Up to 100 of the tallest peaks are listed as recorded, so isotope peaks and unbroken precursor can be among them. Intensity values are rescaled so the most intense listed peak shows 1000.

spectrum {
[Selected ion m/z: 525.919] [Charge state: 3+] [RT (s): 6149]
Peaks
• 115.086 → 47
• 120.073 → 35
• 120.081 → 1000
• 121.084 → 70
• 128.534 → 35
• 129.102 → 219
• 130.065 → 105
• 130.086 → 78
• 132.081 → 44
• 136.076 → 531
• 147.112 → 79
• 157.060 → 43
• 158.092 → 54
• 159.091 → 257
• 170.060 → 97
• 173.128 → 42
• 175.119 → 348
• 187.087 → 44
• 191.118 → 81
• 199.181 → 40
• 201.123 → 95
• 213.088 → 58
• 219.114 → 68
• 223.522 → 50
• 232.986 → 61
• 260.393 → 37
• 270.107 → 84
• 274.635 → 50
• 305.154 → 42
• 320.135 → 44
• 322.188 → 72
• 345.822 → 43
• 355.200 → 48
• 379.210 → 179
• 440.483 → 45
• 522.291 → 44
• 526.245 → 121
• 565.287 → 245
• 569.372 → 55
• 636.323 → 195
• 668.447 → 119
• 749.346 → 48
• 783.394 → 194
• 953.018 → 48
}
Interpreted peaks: 175.119 y1 +R, 322.188 y2 +F, 379.210 y3 +G, 565.287 y4 +W, 636.323 y5 +A, 783.394 y6 +F, 158.092 y1-NH3, 274.635 y4-NH3²⁺, 201.123 a2, 191.118 int FA-CO, 219.114 int FA, 120.081 imm. F, 136.076 imm. Y, 159.091 imm. W, 121.084 imm. F isotope
First choice: IDYMNGVFAWGFR
Est. probability: 0.99
Other candidates: none
Elemental formula: C75H102N18O18S
Intensity explained: 65%
Backbone bonds with an ion: 6 of 12
Protein: DUF1811 family protein (BG04_2689, A0A0B6AYA9)
Organism: Priestia megaterium

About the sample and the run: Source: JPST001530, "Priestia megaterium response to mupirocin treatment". Organism: Priestia megaterium NBRC 15308 = ATCC 14581. Recorded for this sample: strain: NBRC 15308 (ATCC 14581). The peptides come from proteins digested with trypsin. Analysis was carried out on Q Exactive.